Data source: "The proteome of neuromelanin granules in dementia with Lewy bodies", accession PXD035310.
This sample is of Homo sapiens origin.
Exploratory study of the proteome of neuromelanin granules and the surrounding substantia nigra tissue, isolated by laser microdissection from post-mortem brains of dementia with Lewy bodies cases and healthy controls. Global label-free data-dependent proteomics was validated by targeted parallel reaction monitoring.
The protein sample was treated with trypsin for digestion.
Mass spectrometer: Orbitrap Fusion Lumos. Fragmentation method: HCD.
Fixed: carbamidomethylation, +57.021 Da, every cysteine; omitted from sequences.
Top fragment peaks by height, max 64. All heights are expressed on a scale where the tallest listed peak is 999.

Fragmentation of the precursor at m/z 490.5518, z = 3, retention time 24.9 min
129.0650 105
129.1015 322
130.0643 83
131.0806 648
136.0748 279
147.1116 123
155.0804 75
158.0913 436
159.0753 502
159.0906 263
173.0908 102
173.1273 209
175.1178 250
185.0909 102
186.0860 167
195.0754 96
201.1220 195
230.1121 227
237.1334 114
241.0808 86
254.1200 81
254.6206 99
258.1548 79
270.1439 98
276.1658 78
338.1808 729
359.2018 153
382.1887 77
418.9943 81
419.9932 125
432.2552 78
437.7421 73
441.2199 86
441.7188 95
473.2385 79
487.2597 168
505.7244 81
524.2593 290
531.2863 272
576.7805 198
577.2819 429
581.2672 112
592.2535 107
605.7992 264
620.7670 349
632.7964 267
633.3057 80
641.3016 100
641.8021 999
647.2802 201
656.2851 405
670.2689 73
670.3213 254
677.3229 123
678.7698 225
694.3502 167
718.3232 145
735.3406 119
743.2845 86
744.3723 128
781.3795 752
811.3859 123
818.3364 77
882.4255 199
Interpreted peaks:
- 175.1178: y1 +R
- 276.1658: y2 +T
- 581.2672: y4 +SW(diox)
- 718.3232: y5 +H
- 592.2535: y10^2
- 620.7670: y11^2 +G
- 656.2851: y12^2 +A
- 159.0753: b2 +SA
- 230.1121: b3 +A
- 158.0913: y1-NH3
- 258.1548: y2-H2O
- 647.2802: y12-H2O^2
- 131.0806: a2
- 159.0906: Imm-W
Match: SAAGSSSGFHSW(diox)TR
Estimated confidence: 0.85
PTMs: dioxidation on W12 | Calculated monoisotopic mass: 1468.6331 Da | Explained intensity: 29% | Source protein: Neurofilament heavy polypeptide (NEFH, P12036) | Position in protein: 39-52 | Neutral mass: 1468.634 Da | Residues the ladder does not order: S1-A2, S5-F9, S11-W12